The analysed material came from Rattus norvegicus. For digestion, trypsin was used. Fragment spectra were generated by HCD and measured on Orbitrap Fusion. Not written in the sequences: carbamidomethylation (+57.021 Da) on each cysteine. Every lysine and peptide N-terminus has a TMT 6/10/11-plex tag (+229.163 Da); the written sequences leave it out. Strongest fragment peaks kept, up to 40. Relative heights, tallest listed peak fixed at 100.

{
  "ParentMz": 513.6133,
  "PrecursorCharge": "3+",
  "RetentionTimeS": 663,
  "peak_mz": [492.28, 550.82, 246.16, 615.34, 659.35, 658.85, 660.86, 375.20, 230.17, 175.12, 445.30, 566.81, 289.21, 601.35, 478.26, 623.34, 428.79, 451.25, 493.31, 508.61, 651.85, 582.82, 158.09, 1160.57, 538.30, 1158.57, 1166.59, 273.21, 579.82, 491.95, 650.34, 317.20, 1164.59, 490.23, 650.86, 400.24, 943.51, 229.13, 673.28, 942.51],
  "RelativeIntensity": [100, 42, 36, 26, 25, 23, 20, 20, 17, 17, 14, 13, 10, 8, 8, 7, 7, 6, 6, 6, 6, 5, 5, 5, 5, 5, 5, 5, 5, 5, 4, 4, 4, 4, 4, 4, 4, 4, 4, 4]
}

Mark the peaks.
175.12: y(1), 246.16: y(2), 375.20: y(3), 490.23: y(4), 538.30: y(7)++, 317.20: b(1), 582.82: b(6)++, 158.09: y(1)-NH3, 229.13: y(2)-NH3, 400.24: b(2)-CH4SO, 289.21: a(1), 492.28: p-CH4SO+++, 230.17: tag ion

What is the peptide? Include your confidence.
1. SM[Oxidation]VKEDEAR, 99%

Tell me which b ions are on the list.
b1 and b6.

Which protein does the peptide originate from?
ADP-ribosylation factor-binding protein GGA3 (Gga3, A0A0G2JV04), residues 199 to 207; the same sequence is also encoded elsewhere (other genes: 1).